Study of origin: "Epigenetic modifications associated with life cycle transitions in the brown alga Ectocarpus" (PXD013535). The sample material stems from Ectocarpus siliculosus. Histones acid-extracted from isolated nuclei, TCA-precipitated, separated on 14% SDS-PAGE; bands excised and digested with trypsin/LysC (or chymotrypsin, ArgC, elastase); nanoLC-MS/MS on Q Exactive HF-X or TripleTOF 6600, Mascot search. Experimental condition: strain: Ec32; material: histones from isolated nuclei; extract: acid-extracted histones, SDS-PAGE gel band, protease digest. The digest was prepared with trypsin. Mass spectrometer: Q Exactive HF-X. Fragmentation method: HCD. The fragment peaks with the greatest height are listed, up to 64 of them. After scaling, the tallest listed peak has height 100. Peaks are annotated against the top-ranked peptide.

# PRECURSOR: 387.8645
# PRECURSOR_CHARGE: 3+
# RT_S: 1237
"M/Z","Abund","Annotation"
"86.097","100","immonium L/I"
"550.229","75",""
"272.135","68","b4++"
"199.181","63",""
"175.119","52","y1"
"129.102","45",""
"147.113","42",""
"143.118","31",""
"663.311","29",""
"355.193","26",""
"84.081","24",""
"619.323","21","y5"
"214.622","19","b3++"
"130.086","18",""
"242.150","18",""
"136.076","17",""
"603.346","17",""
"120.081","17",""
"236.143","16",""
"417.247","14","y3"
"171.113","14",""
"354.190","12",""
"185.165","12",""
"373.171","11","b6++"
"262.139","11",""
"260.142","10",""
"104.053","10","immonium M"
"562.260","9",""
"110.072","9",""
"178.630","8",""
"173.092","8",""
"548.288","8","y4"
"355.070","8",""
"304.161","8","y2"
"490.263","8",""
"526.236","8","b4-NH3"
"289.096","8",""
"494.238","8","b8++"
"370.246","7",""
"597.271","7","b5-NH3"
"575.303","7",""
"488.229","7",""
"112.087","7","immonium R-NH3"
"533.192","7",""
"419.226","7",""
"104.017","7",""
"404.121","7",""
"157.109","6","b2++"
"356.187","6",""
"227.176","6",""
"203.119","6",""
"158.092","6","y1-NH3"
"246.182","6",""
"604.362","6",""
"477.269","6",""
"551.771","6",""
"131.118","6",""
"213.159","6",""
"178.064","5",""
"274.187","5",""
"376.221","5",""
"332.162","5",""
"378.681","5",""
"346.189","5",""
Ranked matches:
1. RRDDAMIER (prob. 99%)
PTMs: none
Formula: C45H80N18O16S
Theoretical neutral mass: 1160.5720 Da
Mass error: -0.3 ppm
Share of listed intensity explained: 34%
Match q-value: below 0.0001
Source protein: Cytochrome b-c1 complex subunit Rieske, mitochondrial (QCR, D7FK16)
Position in protein: 155-163